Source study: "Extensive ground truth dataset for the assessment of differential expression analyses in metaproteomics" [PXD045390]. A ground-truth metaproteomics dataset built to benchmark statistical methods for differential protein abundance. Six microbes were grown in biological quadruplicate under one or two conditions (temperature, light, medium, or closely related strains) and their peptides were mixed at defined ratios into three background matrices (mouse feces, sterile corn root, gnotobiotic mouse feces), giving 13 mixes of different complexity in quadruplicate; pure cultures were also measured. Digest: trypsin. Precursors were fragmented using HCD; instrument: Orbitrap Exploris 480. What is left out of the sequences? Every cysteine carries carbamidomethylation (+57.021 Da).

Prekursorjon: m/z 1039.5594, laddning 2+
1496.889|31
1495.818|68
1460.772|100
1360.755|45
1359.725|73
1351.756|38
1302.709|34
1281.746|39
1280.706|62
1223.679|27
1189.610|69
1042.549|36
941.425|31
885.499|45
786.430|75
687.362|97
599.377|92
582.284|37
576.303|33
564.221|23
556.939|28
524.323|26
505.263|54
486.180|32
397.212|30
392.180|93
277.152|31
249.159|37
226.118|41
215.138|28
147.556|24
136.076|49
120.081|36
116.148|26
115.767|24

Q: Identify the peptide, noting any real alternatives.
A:
  YLDLITGLFQAEDPEILK [99%]

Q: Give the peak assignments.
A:
120.081  F immonium
136.076  Y immonium
215.138  internal IT
249.159  a2+
277.152  b2+
392.180  b3+
505.263  b4+
599.377  y5+
1042.549  y9+
1189.610  y10+
1302.709  y11+
1359.725  y12+
1460.772  y13+

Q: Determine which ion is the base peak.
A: You are looking at y13+ at m/z 1460.772, which corresponds to the last 13 residues (TGLFQAEDPEILK), charge 1+.

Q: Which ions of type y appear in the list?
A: y5, y9, y10, y11, y12 and y13.

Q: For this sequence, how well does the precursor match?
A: Referenced to the computed m/z of 1039.5564, the error is +2.8 ppm.